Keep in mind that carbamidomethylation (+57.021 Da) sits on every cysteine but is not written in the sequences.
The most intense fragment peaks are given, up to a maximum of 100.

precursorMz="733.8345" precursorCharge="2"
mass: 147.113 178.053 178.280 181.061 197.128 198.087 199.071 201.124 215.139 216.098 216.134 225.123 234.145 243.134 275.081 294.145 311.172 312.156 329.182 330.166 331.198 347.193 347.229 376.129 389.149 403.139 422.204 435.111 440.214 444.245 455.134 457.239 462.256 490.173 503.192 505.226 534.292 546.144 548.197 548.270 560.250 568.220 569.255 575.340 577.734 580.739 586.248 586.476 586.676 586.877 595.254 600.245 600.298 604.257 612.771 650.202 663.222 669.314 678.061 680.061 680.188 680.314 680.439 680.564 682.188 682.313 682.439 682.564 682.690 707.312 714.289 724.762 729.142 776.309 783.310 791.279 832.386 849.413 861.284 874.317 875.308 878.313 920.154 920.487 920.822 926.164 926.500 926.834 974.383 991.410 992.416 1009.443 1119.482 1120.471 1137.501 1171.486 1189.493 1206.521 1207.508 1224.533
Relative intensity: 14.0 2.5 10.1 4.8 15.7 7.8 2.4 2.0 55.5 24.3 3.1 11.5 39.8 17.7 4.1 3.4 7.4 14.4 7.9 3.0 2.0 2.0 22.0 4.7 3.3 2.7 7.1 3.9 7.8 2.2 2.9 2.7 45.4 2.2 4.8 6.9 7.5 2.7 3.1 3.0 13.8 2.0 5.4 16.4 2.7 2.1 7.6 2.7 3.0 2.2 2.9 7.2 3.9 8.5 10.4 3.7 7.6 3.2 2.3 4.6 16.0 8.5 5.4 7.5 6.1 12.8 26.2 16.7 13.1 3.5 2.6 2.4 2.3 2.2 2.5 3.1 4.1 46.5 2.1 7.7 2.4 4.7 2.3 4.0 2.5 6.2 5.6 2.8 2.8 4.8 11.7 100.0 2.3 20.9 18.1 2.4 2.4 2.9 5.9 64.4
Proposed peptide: ELSQCNCIDLSK (confidence 0.99)
Molecular formula: C58H99N17O23S2
Calculated mass: 1465.6541 Da
Precursor error: +0.2 ppm
Intensity explained: 70%
Bond coverage: 10 of 11
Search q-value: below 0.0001
Species: Homo sapiens
Precursor neutral mass: 1465.654 Da
Order taken from the database: N6-C7
Labelled peaks:
  147.113 y1
  198.087 int(SQ-H2O)
  201.124 int(LS)
  215.139 a2
  216.098 int(SQ)
  216.134 y2-H2O
  225.123 b2-H2O
  234.145 y2
  243.134 b2
  275.081 int(CN)
  311.172 int(LSQ-H2O)
  312.156 b3-H2O
  329.182 int(LSQ)
  330.166 b3
  347.229 y3
  376.129 int(SQC)
  389.149 int(CID)
  403.139 int(QCN)
  435.111 int(CNC)
  440.214 b4-H2O
  444.245 y4-H2O
  462.256 y4
  490.173 int(SQCN)
  503.192 int(NCID)
  505.226 y8(2+)
  548.197 int(CNCI)
  560.250 y9-H2O(2+)
  569.255 y9(2+)
  575.340 y5
  600.245 b5-H2O
  604.257 y10-NH3(2+)
  612.771 y10(2+)
  669.314 y11(2+)
  714.289 b6-H2O
  832.386 y7-NH3
  849.413 y7
  874.317 b7-H2O
  875.308 b7-NH3
  992.416 y8-NH3
  1009.443 y8
  1120.471 y9-NH3
  1137.501 y9
  1206.521 y10-H2O
  1207.508 y10-NH3
  1224.533 y10

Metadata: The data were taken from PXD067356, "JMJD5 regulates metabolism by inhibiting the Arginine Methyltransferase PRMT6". Species in the dataset: Homo sapiens and Mus musculus. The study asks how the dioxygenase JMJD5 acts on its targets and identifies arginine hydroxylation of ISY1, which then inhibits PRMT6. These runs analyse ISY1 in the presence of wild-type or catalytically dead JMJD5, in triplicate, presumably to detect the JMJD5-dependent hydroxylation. Sample conditions: genotype: JMJD5 catalytically dead mutant. Digestion: trypsin. Note that the data were acquired on Orbitrap Fusion Lumos with HCD fragmentation.